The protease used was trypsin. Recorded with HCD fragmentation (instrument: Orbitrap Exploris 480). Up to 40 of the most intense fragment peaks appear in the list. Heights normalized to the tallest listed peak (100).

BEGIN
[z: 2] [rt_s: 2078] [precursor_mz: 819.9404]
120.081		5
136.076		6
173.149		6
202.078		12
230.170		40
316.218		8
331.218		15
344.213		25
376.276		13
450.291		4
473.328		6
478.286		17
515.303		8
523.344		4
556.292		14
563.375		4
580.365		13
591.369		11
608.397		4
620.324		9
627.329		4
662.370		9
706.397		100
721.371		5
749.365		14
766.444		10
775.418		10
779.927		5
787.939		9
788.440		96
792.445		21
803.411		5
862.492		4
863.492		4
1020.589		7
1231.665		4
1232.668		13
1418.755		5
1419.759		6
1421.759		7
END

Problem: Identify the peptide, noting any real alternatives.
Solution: [+229.1629]-NPDAM[+15.9949]VWGFK[+229.1629]
Estimated probability: 99%

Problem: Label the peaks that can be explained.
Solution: 376.276 y1, 523.344 y2, 580.365 y3, 766.444 y4, 344.213 b1, 556.292 b3, 627.329 b4, 1231.665 y9-CH4SO, 316.218 a1, 787.939 precursor-CH4SO 2+, 120.081 immonium F, 230.170 cleaved tag

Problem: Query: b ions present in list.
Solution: b1, b3 and b4.

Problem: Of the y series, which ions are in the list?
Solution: y1, y2, y3 and y4.

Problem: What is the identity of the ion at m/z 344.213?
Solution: m/z 344.213 represents b1, namely the first residue (N), charge 1+.